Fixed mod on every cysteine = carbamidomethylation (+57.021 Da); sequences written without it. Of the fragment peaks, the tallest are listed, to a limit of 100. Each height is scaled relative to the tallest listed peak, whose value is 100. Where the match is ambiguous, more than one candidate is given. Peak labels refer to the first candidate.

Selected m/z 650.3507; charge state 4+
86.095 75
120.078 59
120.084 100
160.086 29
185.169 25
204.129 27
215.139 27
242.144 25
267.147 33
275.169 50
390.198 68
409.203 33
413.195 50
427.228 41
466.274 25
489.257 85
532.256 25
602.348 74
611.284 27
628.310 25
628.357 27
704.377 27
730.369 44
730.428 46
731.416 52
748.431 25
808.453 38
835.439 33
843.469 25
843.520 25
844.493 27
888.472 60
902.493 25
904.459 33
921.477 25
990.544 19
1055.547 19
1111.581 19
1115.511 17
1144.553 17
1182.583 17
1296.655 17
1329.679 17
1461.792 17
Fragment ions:
mz,ion
204.129,y2 +GK
275.169,y3 +A
390.198,y4 +D
489.257,y5 +V
602.348,y6 +L
990.544,y9 +FLQ
427.228,b4
921.477,b8
628.310,b6-NH3
904.459,b8-NH3
86.095,immonium L/I
120.078,immonium F
Assignment: LANQFAIYKPVTDFFLQLVDAGK [high]
Mods: none
Calculated mass: 2597.3894 Da
Precursor error: -6.0 ppm
Matched intensity: 37%
Bonds covered: 8 of 22
Protein's organism: Homo sapiens
Observed mass: 2597.374 Da

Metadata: Origin (species): Homo sapiens. Enzymatic digestion was performed using trypsin. Acquisition instrument: TripleTOF 5600.